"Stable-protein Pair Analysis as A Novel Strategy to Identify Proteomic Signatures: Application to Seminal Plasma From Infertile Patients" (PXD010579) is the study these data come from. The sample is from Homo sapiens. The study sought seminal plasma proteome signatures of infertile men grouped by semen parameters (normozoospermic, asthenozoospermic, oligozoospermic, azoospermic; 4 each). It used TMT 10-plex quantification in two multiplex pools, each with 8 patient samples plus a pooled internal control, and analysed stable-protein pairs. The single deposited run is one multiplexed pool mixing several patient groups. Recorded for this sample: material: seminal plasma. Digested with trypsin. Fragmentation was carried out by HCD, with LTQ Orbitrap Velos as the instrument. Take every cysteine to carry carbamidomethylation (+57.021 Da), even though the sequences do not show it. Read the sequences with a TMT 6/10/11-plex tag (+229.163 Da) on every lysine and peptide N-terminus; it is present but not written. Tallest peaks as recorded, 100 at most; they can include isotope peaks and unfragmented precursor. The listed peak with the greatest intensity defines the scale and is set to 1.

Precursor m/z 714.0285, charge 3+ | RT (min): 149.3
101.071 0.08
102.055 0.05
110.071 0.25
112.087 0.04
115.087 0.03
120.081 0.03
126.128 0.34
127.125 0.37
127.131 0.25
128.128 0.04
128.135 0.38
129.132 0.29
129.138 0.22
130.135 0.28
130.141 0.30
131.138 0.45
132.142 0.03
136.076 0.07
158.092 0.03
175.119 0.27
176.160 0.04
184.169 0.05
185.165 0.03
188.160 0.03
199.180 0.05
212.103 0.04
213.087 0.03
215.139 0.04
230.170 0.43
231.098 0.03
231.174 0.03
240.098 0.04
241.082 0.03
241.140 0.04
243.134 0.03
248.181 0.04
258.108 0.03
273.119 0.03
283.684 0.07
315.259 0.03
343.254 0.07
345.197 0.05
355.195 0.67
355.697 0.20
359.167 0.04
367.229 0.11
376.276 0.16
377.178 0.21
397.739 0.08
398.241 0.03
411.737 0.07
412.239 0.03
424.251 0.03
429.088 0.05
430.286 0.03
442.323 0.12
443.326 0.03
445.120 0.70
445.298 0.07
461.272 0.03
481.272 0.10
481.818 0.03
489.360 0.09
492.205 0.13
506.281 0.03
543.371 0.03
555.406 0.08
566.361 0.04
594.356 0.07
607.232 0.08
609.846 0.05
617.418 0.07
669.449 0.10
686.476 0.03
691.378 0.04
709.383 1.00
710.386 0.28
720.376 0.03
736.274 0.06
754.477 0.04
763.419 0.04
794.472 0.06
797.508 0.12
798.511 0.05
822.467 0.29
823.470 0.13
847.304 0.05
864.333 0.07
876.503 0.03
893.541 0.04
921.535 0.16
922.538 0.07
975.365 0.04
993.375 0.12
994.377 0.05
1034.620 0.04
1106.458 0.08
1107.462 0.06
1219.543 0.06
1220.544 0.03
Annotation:
y(1): 175.119
y(3): 377.178
y(4): 492.205
y(5): 607.232
y(6): 736.274
y(7): 864.333
y(8): 993.375
y(9): 1106.458
y(10): 1219.543
b(1): 367.229
b(2): 424.251
b(3): 481.272
b(3)^2: 241.140
b(4): 594.356
b(5): 709.383
b(5)^2: 355.195
b(6): 822.467
b(6)^2: 411.737
b(7): 921.535
b(7)^2: 461.272
b(8): 1034.620
y(1)-17: 158.092
y(2)-17: 273.119
y(3)-18: 359.167
y(7)-17: 847.304
y(8)-18: 975.365
b(5)-18: 691.378
a(4): 566.361
a(6): 794.472
a(7): 893.541
internal IE-28: 215.139
internal EQ-18: 240.098
internal IE: 243.134
internal EQ: 258.108
Q immonium: 101.071
E immonium: 102.055
H immonium: 110.071
R-17 immonium: 112.087
intact tag: 230.170
reporter: 126.128
reporter: 127.125
reporter: 127.131
reporter: 128.128
reporter: 128.135
reporter: 129.132
reporter: 129.138
reporter: 130.135
reporter: 130.141
reporter: 131.138
reporter+i: 132.142
intact tag+i: 231.174
b(5)^2+i: 355.697
b(6)^2+i: 412.239
b(5)+i: 710.386
b(6)+i: 823.470
b(7)+i: 922.538
y(8)+i: 994.377
y(9)+i: 1107.462
y(10)+i: 1220.544
Peptide call: HGGLDIVIIEQEDDSDR
Certainty: high
Chemical formula: C87[13C]4H147N24[15N]O34 | Monoisotopic mass: 2139.0647 Da | Bonds covered: 15 of 16 | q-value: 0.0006 | Stretches of unproven order: S15-D16